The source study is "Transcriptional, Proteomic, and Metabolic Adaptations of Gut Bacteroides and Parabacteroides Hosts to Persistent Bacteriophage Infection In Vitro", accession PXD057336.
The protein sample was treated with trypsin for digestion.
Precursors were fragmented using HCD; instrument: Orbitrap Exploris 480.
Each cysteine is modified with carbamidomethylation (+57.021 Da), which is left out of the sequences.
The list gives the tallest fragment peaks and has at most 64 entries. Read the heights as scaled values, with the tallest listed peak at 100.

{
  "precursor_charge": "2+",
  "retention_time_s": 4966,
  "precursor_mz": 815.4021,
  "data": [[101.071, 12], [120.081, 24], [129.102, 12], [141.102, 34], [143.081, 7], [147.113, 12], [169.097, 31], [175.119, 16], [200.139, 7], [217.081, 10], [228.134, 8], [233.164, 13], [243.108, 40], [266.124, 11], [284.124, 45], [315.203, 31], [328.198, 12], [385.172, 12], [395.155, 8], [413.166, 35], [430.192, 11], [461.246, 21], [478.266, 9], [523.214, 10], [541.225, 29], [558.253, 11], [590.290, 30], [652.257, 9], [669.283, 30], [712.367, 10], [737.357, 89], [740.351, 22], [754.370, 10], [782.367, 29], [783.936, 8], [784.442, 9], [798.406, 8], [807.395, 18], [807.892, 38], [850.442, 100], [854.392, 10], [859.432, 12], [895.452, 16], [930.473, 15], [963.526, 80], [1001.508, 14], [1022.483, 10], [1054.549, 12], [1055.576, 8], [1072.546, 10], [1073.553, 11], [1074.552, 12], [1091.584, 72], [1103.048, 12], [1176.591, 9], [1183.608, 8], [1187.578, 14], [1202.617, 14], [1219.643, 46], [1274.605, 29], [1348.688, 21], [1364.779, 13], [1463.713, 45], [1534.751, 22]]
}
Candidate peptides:
#1 AGNLSDAAAFSFYPAK	99%
Modifications: none
Theoretical neutral mass: 1628.7835 Da
Error: +3.8 ppm
Share of listed intensity explained: 23%
Cleavages seen: 11 of 15
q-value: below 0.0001
Precursor neutral mass: 1628.790 Da
Order not fixed by the main ion series: A1-N3, S11-F12, P14-A15
Labelled peaks: b3 = 243.108, y3 = 315.203, y12 = 1274.605, b6-NH3 = 541.225, F immonium = 120.081, y8 = 930.473, y9 = 1001.508, y11 = 1187.578, y10 13C2 = 1074.552, y1 = 147.113, y7 = 859.432, y1-H2O = 129.102, a2 = 101.071, int NLSD = 430.192, b6 = 558.253, y10 13C = 1073.553, y10 = 1072.546, y6 = 712.367, y4 = 478.266, y2-H2O = 200.139